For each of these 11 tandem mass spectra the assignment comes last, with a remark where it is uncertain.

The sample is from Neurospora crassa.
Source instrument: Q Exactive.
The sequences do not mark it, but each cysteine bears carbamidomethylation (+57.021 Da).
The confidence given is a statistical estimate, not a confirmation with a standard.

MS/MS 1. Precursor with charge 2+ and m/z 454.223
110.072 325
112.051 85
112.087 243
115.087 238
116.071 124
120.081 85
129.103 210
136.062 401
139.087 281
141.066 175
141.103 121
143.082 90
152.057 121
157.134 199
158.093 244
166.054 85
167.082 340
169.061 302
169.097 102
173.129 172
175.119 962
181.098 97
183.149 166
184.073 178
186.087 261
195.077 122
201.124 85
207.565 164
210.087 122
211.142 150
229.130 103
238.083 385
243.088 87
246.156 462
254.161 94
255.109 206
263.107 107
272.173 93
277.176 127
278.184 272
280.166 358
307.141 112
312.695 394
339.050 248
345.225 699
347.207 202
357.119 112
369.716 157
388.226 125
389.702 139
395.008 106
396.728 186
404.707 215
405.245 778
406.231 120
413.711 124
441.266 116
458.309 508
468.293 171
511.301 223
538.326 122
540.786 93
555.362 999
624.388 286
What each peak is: 175.119: y1; 246.156: y2; 345.225: y3; 458.309: y4; 555.362: y5; 278.184: y5++; 186.087: b2; 229.130: y2-NH3; 624.388: y6-H3PO4; 312.695: y6-H3PO4++; 369.716: y7-H3PO4++; 169.061: b2-NH3; 255.109: b3-H3PO4; 158.093: a2; 183.149: internal-PL-CO; 211.142: internal-PL; 112.087: imm(R-NH3)
Leading candidate: ANS(+79.97)PLVAR
Match confidence: very high
Chemical formula: C35H63N12O14P
Share of listed intensity explained: 43%
Order not fixed by the main ion series: A1-N2

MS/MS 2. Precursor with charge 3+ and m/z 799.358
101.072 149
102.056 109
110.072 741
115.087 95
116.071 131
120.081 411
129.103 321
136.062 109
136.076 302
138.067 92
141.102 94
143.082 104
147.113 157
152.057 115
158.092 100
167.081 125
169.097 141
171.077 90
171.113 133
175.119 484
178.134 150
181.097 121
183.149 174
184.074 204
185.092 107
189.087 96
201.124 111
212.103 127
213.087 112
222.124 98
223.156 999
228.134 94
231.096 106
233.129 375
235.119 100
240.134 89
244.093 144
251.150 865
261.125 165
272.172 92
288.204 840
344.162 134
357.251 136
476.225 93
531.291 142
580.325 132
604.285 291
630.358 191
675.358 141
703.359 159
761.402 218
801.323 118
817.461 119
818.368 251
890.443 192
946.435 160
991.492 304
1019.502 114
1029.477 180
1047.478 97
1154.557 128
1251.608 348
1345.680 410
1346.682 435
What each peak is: 175.119: y1; 288.204: y2; 531.291: y4; 630.358: y5; 761.402: y6; 890.443: y7; 991.492: y8; 1154.557: y9; 1251.608: y10; 801.323: b6; 158.092: y1-NH3; 476.225: b4-H3PO4; 604.285: b5-H3PO4; 703.359: b6-H3PO4; 946.435: b8-H3PO4; 1047.478: b9-H3PO4; 101.072: imm(Q); 102.056: imm(E); 136.076: imm(Y)
Leading candidate: RSYS(+79.97)QVDQTPYTEMVQDLR
Match confidence: low
Runners-up: RS(+79.97)YSQVDQTPYTEMVQDLR (very low)
Same sequence; the site is what is uncertain.

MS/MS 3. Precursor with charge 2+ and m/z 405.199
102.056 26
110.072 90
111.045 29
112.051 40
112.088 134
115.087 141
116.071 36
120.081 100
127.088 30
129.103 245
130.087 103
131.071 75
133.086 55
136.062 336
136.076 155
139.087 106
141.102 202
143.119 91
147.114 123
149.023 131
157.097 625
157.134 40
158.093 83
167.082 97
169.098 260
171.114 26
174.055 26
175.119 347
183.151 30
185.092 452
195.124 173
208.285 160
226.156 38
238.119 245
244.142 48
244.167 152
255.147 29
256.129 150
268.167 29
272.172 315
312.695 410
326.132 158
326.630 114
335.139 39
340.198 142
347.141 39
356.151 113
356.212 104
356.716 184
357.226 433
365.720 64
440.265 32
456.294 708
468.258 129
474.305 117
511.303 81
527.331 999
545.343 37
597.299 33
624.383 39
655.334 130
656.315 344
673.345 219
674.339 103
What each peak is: 175.119: y1; 185.092: b2; 256.129: b3; 158.093: y1-NH3; 244.142: y2-H3PO4; 357.226: y3-H3PO4; 456.294: y4-H3PO4; 527.331: y5-H3PO4; 624.383: y6-H3PO4; 312.695: y6-H3PO4++; 167.082: b2-H2O; 238.119: b3-H2O; 157.097: a2; 356.212: parent-H3PO4++; 141.102: internal-PA-CO; 143.119: internal-AV-CO; 169.098: internal-PA; 171.114: internal-AV; 268.167: internal-PAV; 112.088: imm(R-NH3)
Leading candidate: SPAVLS(+79.97)R
Match confidence: very high
Chemical formula: C31H57N10O13P
Share of listed intensity explained: 53%
Order not fixed by the main ion series: S1-P2, V4-S6

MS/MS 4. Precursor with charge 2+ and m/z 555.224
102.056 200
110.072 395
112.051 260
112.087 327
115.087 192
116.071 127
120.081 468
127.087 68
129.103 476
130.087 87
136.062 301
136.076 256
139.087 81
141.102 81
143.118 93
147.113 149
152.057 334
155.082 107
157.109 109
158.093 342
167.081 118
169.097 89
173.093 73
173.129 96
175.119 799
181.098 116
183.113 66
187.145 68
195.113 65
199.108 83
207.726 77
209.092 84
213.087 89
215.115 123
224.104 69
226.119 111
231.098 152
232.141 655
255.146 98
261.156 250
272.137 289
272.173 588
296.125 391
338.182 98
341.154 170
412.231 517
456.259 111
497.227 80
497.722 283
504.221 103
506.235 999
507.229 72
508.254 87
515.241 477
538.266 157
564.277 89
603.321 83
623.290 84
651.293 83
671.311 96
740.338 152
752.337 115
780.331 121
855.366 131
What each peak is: 175.119: y1; 232.141: y2; 508.254: y4; 671.311: y5; 272.137: b2; 157.109: y1-H2O; 158.093: y1-NH3; 215.115: y2-NH3; 740.338: y6-H3PO4; 855.366: y7-H3PO4; 341.154: b3-H3PO4; 504.221: b4-H3PO4; 651.293: b5-H3PO4; 780.331: b6-H3PO4; 506.235: parent-H3PO4++; 102.056: imm(E); 112.087: imm(R-NH3); 120.081: imm(F); 136.076: imm(Y)
Leading candidate: RDS(+79.97)YFEGR
Match confidence: very high
Chemical formula: C44H65N14O18P
Share of listed intensity explained: 42%
Order not fixed by the main ion series: R1-D2, F5-E6

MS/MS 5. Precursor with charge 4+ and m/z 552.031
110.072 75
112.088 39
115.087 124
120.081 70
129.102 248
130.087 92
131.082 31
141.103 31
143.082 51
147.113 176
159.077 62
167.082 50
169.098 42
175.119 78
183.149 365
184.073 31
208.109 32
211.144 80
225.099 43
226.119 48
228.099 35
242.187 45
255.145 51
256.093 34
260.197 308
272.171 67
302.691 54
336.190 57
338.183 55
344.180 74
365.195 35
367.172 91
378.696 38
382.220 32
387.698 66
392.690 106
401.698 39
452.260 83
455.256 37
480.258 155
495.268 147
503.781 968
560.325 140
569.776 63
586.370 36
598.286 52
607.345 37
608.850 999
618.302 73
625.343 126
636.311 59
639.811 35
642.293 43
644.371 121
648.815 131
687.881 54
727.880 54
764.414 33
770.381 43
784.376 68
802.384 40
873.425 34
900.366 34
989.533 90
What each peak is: 175.119: y1; 272.171: y2; 625.343: y5; 455.256: y7++; 503.781: y8++; 336.190: y8+++; 560.325: y9++; 608.850: y10++; 644.371: y11++; 687.881: y12++; 143.082: b2; 367.172: b4; 480.258: b5; 255.145: y2-NH3; 382.220: y3-H2O; 764.414: y6-NH3; 989.533: y8-NH3; 495.268: y8-NH3++; 636.311: b7-H3PO4; 900.366: b9-H2O; 115.087: a2; 452.260: a5; 131.082: internal-AS-CO; 141.103: internal-AP-CO; 159.077: internal-AS; 169.098: internal-AP; 183.149: internal-PL-CO; 211.144: internal-PL; 225.099: internal-SH; 226.119: internal-PQ; 338.183: internal-SHL; 110.072: imm(H); 112.088: imm(R-NH3)
Leading candidate: AASHLSS(+79.97)PSAPLPQRPQQPR
Match confidence: moderate
Runners-up: AASHLS(+79.97)SPSAPLPQRPQQPR (very low)
Same sequence; the site is what is uncertain.

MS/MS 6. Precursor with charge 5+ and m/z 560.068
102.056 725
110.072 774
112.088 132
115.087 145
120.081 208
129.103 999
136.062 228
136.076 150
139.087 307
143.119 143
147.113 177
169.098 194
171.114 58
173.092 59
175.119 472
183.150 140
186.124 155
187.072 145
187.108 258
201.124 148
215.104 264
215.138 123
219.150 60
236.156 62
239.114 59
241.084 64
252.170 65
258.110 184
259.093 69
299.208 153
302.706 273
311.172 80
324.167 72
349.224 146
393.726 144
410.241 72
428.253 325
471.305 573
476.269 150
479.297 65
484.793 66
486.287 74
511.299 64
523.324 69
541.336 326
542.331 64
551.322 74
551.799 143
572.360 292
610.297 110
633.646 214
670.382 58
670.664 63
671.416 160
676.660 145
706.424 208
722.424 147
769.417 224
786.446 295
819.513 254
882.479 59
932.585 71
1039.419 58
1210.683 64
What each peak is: nothing assigned
Leading candidate: no confident match

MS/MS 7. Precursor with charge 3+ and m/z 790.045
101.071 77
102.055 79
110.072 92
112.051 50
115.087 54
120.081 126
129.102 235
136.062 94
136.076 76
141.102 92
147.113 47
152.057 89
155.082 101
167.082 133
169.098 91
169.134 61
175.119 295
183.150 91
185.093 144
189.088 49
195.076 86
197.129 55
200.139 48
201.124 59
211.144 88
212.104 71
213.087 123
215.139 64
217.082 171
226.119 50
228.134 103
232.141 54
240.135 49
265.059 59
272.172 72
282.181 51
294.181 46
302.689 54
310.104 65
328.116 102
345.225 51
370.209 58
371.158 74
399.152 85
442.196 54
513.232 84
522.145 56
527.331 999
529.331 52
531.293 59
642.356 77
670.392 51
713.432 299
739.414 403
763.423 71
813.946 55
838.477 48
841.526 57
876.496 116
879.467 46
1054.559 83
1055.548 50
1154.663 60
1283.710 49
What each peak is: 175.119: y1; 232.141: y2; 345.225: y3; 713.432: y7; 841.526: y8; 1154.663: y11; 1283.710: y12; 642.356: y12++; 763.423: y14++; 813.946: y15++; 879.467: y16++; 155.082: b2-H3PO4; 371.158: b4-H3PO4; 442.196: b5-H3PO4; 513.232: b6-H3PO4; 101.071: imm(Q); 102.055: imm(E)
Leading candidate: AT(+79.97)TDAAMTLEEGQQKPTGILGR
Match confidence: moderate
Runners-up: ATT(+79.97)DAAMTLEEGQQKPTGILGR (very low)
Same sequence; the site is what is uncertain.

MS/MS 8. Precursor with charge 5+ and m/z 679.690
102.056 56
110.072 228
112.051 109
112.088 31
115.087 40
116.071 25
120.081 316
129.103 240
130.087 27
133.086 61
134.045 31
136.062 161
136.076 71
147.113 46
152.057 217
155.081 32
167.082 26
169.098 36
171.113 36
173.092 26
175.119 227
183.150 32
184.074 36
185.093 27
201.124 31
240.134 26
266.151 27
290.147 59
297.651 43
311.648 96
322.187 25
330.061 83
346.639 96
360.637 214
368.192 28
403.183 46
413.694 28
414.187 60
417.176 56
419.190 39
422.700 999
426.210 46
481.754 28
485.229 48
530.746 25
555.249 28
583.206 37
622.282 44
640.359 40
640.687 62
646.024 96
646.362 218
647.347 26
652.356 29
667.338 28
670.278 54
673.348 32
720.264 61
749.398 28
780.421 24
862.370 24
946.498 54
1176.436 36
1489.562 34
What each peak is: nothing assigned
Leading candidate: no confident match

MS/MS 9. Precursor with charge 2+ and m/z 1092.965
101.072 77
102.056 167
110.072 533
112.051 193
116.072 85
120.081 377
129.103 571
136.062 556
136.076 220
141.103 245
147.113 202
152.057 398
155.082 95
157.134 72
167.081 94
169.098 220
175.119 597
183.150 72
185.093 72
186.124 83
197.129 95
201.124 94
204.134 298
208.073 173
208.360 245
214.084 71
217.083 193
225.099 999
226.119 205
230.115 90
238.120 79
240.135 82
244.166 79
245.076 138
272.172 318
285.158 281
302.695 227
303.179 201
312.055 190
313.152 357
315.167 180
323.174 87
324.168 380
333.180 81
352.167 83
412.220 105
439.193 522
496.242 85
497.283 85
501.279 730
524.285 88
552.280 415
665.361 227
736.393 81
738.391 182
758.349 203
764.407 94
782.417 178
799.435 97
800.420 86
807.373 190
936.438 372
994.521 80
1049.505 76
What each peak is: 175.119: y1; 303.179: y3; 501.279: y5; 800.420: y8; 225.099: b2; 324.168: b3; 439.193: b4; 552.280: b5; 665.361: b6; 736.393: b7; 782.417: y8-H2O; 1049.505: b10-H3PO4; 524.285: a5; 230.115: internal-TGA; 352.167: internal-HVD; 102.056: imm(E); 110.072: imm(H)
Leading candidate: SHVDLLAEDS(+79.97)GT(+79.97)PTTPTGAR
Match confidence: low
Runners-up: SHVDLLAEDS(+79.97)GTPTT(+79.97)PTGAR (very low); SHVDLLAEDSGT(+79.97)PTT(+79.97)PTGAR (very low)
Same sequence; the site is what is uncertain.

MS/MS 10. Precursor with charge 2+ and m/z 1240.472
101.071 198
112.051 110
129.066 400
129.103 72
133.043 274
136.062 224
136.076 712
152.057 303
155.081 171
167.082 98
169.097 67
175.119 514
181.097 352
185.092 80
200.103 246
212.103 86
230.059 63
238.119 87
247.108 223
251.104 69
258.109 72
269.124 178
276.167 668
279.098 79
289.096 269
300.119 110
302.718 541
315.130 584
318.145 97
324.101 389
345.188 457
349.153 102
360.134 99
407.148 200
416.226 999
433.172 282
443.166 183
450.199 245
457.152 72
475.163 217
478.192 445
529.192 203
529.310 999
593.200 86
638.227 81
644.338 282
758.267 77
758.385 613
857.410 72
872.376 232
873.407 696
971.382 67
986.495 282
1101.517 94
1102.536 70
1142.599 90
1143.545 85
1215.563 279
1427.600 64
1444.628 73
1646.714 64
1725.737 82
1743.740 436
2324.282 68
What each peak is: 175.119: y1; 276.167: y2; 443.166: y3; 971.382: y8; 129.066: b2; 200.103: b3; 315.130: b4; 478.192: b5; 638.227: b6; 345.188: y3-H3PO4; 416.226: y4-H3PO4; 529.310: y5-H3PO4; 644.338: y6-H3PO4; 758.385: y7-H3PO4; 873.407: y8-H3PO4; 986.495: y9-H3PO4; 1101.517: y10-H3PO4; 1215.563: y11-H3PO4; 1444.628: y13-H3PO4; 1743.740: y16-H3PO4; 872.376: y16-H3PO4++; 101.071: a2; 450.199: a5; 167.082: internal-PS-H2O; 185.092: internal-PS; 251.104: internal-DY-CO; 258.109: internal-AAD; 279.098: internal-DY; 300.119: internal-PSD; 324.101: internal-YC; 529.192: internal-PSDND; 133.043: imm(C(cam)); 136.076: imm(Y); 1102.536: y10-H3PO4 13C
Leading candidate: GAADYCPSDNDNDIDNDLAS(+79.97)TR selected as M+1
Match confidence: high
Chemical formula: C94H144N29O46PS
Share of listed intensity explained: 71%
Order not fixed by the main ion series: G1-A2, P7-I14, D15-A19

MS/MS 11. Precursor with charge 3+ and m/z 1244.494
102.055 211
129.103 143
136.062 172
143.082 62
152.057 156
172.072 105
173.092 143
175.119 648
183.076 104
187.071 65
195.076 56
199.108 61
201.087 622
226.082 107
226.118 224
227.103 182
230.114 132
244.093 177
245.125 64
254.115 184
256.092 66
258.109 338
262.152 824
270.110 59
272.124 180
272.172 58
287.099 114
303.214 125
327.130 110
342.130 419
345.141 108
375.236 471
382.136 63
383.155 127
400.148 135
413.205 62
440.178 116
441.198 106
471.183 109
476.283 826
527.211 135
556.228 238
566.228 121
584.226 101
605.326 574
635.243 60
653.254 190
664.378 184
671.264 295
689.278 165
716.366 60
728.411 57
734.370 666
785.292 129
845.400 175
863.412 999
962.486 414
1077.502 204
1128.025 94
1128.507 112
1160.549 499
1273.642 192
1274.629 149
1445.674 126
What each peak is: nothing assigned
Leading candidate: no peptide assigned